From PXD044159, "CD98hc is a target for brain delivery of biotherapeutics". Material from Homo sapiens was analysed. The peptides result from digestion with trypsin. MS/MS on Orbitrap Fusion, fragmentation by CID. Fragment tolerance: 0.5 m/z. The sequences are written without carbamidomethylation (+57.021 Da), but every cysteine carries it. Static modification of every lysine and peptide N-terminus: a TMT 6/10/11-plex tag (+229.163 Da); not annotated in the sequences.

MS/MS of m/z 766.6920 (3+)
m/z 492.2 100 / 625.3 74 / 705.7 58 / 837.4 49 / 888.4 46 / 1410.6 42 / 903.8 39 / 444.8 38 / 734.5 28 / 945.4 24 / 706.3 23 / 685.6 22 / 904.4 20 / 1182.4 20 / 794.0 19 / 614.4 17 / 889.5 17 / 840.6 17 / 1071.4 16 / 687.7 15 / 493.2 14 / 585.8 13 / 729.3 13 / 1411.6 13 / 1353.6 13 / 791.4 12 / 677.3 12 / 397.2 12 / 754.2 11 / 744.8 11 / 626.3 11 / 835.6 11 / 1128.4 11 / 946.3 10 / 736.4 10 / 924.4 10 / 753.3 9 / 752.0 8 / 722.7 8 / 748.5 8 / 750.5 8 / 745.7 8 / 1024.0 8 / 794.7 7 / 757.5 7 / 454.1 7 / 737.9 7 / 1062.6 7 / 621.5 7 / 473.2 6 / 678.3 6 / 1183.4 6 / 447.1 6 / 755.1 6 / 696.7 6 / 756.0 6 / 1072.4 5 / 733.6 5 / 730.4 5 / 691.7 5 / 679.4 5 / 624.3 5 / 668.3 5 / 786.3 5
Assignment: GPP(+15.99)GAP(+15.99)GEM(+15.99)GPQGPP(+15.99)GEP(+15.99)GFR
Confidence: moderate
Not ruled out: -
Peak annotations:
- 492.2: y(4)
- 791.4: y(7) +P(+15.99)GE
- 888.4: y(8) +P
- 444.8: y(8)++
- 945.4: y(9) +G
- 473.2: y(9)++
- 585.8: y(11)++ +PQ
- 614.4: y(12)++ +G
- 687.7: y(13)++ +M(+15.99)
- 837.4: y(16)++ +P(+15.99)GE
- 625.3: b(5)
- 924.4: b(8) +P(+15.99)GE
- 1071.4: b(9) +M(+15.99)
- 1128.4: b(10) +G
- 1353.6: b(12) +PQ
- 677.3: b(12)++
- 1410.6: b(13) +G
- 705.7: b(13)++
- 754.2: b(14)++ +P
- 903.8: b(17)++ +P(+15.99)GE
- 1062.6: b(20)++ +P(+15.99)GF
- 668.3: b(12)-H2O++
- 493.2: y(4) 13C
- 626.3: b(5) 13C
- 889.5: y(8) 13C
- 946.3: y(9) 13C
- 1072.4: b(9) 13C
- 1411.6: b(13) 13C